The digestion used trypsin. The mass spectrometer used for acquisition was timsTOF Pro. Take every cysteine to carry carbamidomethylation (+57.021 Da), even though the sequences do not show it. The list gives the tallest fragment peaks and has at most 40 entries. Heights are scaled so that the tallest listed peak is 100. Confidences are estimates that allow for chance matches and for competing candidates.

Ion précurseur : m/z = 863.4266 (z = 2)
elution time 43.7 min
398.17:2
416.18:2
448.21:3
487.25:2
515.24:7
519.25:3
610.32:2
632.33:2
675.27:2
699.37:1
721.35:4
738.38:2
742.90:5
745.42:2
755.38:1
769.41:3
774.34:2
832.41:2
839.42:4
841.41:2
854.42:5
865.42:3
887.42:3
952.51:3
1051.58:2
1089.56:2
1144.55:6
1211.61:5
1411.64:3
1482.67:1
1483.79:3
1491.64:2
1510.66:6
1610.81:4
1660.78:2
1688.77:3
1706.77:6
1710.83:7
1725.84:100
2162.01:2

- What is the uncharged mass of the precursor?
  Applying (m/z − 1.00728) × 2 yields 1724.839 Da.

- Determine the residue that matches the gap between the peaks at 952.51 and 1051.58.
  The residue matching the gap of 99.07 is valine (V), residue mass 99.07.

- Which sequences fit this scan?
  DGKDVCVLTQSTQFK (very strong, 99%)

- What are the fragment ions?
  [(610.32, "y5"), (738.38, "y6"), (839.42, "y7"), (952.51, "y8"), (1051.58, "y9"), (1211.61, "y10"), (1610.81, "y14"), (416.18, "b4"), (515.24, "b5"), (675.27, "b6"), (774.34, "b7"), (887.42, "b8"), (721.35, "y6-NH3"), (398.17, "b4-H2O"), (854.42, "p-H2O++"), (1725.84, "p")]
Probable co-eluting peptide: TLCM[+15.9949]NSEQILADGTR, charge 2, m/z 862.90; its peaks: y4 448.21, y5 519.25, y6 632.33, y7 745.42, y13 1510.66